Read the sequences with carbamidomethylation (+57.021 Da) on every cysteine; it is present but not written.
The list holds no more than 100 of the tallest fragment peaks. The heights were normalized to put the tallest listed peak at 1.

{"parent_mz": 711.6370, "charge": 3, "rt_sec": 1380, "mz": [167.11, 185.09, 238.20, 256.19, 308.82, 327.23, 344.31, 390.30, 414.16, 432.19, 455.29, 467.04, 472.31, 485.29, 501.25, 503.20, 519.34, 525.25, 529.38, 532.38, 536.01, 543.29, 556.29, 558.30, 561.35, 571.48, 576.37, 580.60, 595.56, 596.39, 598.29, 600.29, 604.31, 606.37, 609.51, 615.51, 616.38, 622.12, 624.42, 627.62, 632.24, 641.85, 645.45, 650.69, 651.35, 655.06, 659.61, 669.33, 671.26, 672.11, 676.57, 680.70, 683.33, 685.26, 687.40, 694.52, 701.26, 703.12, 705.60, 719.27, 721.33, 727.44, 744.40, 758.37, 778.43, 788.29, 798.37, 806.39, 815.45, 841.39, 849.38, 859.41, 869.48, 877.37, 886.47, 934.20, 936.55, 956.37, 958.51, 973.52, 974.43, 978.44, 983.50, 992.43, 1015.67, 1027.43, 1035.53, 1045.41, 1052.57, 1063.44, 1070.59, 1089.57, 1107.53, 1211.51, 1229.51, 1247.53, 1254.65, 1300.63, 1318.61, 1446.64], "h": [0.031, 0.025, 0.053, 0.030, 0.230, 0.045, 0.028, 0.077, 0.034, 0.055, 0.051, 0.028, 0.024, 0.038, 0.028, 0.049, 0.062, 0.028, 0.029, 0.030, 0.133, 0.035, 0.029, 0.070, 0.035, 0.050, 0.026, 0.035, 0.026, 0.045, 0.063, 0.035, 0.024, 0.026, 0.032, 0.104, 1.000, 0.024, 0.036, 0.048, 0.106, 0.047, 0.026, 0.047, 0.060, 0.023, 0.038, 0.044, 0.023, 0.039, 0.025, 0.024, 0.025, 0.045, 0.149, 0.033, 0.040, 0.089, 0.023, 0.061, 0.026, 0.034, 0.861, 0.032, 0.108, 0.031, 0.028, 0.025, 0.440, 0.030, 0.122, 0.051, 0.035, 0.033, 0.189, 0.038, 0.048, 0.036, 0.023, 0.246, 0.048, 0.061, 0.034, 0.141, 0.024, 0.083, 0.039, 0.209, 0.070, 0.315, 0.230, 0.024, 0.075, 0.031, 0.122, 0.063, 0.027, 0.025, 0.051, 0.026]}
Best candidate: GDDGSAESSADAPSAAGAPESAGR [firm]
Molecular formula: C82H129N27O40
Theoretical neutral mass: 2131.8890 Da
Precursor mass error: +0.1 ppm
Intensity explained: 68%
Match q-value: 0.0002
Order not shown by the fragments: G1-S5, S21-R24
Fragment matches: 390.30 [y4], 519.34 [y5], 616.38 [y6], 308.82 [y6++], 687.40 [y7], 744.40 [y8], 815.45 [y9], 886.47 [y10], 973.52 [y11], 1070.59 [y12], 536.01 [y12++], 571.48 [y13++], 432.19 [b5], 503.20 [b6], 632.24 [b7], 719.27 [b8], 806.39 [b9], 877.37 [b10], 992.43 [b11], 1063.44 [b12], 1247.53 [b14], 1318.61 [b15], 1446.64 [b17], 501.25 [y5-H2O], 869.48 [y10-NH3], 414.16 [b5-H2O], 701.26 [b8-H2O], 788.29 [b9-H2O], 1045.41 [b12-H2O], 1229.51 [b14-H2O], 615.51 [b14-H2O++], 778.43 [a9], 849.38 [a10]

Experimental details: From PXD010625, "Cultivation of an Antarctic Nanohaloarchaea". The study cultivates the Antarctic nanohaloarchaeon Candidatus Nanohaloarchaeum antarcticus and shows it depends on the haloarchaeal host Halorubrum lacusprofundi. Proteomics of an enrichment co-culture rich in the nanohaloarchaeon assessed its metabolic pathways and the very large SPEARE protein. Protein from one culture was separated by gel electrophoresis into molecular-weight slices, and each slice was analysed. The proteins had been digested by trypsin. The instrument used was Orbitrap Fusion Lumos. Fragments were measured at unit resolution, so match them within 0.5 m/z.